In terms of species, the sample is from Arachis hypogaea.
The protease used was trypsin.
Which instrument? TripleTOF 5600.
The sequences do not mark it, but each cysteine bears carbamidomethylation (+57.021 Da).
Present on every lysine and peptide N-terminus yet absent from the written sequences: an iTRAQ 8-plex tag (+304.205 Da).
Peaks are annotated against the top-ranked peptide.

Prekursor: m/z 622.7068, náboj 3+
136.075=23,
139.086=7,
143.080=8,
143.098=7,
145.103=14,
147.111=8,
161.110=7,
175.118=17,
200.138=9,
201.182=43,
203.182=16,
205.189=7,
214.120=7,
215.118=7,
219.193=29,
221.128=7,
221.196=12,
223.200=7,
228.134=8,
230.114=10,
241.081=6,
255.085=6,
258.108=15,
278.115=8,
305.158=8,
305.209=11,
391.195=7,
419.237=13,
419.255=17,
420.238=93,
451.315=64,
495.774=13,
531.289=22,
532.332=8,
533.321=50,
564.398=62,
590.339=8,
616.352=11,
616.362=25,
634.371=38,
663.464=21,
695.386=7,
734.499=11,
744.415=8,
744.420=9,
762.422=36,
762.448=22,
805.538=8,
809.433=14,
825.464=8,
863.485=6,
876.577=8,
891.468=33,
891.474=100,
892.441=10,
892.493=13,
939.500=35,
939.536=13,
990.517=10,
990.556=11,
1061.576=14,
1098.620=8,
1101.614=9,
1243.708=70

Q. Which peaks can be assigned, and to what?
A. 451.32 [y1] | 564.40 [y2] | 663.46 [y3] | 734.50 [y4] | 805.54 [y5] | 876.58 [y6] | 420.24 [b1] | 533.32 [b2] | 634.37 [b3] | 762.42 [b4] | 891.47 [b5] | 990.56 [b6] | 1061.58 [b7] | 616.36 [b3-H2O] | 744.42 [b4-H2O] | 143.08 [internal AA] | 230.11 [internal TQ] | 258.11 [internal QE] | 305.21 [cleaved tag]

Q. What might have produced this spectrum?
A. DITQEVAAAVIK
Certainty: high

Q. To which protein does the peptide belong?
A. Malic enzyme (Ahy_A02g010012, A0A445EIS2), residues 563 to 574 (shared; other genes: 2).

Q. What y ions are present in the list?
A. y1, y2, y3, y4, y5 and y6.

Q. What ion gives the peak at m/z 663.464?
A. m/z 663.464, ion y3, the last 3 residues (VIK), charge 1+.

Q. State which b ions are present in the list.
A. b1, b2, b3, b4, b5, b6 and b7.